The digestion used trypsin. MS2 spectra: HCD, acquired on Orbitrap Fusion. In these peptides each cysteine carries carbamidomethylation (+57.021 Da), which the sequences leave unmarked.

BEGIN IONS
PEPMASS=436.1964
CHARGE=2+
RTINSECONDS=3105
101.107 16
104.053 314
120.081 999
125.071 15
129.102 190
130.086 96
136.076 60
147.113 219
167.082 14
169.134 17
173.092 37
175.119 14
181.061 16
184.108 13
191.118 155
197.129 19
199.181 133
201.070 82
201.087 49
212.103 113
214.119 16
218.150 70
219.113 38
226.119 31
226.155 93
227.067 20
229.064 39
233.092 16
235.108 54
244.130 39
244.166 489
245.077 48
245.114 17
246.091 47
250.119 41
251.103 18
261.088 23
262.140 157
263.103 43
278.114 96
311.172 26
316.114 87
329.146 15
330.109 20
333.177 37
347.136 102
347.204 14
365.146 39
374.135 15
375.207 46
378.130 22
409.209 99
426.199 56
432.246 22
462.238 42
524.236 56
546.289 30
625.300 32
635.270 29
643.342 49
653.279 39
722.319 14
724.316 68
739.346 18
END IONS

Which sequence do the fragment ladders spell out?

Taking the precursor at m/z 436.1964 with its charge of 2+, we get a neutral mass of 870.378 Da.

From the C-terminus, the y series, with water plus one proton (19.018) as its origin:
y1 147.113: +128.095 = K
y2 262.140: +115.027 = D
y3 409.209: +147.069 = F
y4 524.236: +115.027 = D
y5 653.279: +129.043 = E
y6 724.316: +71.037 = A
MH+ - last y ion: 147.07 = F

The matched peptide is FAEDFDK, calculated mass 870.376 Da.

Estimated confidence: near certain
Assignments: immonium F at 120.081, y1 at 147.113, y1-H2O at 129.102, y2 at 262.140, a2 at 191.118, y3 at 409.209, y1-NH3 at 130.086, int(AED) at 316.114, y6 at 724.316, y4 at 524.236, int(DF-CO) at 235.108, int(AE) at 201.087, int(ED) at 245.077, int(DF) at 263.103, y5 at 653.279, y2-H2O at 244.130, b2 at 219.113, int(AE-CO) at 173.092, y5-H2O at 635.270, int(DFD) at 378.130, int(ED-H2O) at 227.067, y2-NH3 at 245.114, immonium K at 101.107
Probably co-isolated: MNYSMPK, 2+, precursor 435.70. Ions: y2 at 244.166, b2 at 246.091, y3 at 375.207, y4 at 462.238, y5 at 625.300, y6 at 739.346